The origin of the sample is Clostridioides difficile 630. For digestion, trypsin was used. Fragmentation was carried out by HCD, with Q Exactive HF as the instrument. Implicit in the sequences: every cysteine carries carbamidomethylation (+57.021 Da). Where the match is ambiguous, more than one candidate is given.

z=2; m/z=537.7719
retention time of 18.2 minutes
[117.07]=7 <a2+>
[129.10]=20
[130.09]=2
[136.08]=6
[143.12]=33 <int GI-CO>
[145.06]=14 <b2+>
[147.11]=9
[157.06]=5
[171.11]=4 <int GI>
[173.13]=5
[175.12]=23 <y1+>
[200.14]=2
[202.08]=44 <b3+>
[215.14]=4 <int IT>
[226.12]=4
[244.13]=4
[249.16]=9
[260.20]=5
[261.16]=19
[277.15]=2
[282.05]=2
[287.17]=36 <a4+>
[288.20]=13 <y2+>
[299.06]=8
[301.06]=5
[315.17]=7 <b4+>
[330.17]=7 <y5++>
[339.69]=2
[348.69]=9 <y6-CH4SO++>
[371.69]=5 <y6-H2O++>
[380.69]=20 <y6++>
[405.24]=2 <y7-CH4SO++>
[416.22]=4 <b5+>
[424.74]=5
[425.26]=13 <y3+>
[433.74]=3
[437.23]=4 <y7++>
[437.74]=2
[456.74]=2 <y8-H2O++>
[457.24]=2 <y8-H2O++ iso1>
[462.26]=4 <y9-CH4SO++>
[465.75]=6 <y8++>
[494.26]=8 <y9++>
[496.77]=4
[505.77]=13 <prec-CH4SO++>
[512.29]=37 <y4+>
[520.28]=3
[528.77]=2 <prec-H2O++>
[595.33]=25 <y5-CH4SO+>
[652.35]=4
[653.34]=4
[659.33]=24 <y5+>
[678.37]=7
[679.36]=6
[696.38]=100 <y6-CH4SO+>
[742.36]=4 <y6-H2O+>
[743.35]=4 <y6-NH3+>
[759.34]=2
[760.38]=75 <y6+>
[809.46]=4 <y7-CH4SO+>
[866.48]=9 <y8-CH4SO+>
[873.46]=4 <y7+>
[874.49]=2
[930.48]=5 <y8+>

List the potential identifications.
{"SGGITM(+15.99)SHLR": "confident"}

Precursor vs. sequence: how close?
Expected m/z 537.7717; deviation +0.4 ppm.

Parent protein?
Pyruvate:ferredoxin oxidoreductase (pfo, Q183B6), residues 459 to 468.

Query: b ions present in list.
b2, b3, b4 and b5.

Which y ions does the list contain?
y1, y2, y3, y4, y5, y6, y7, y8 and y9.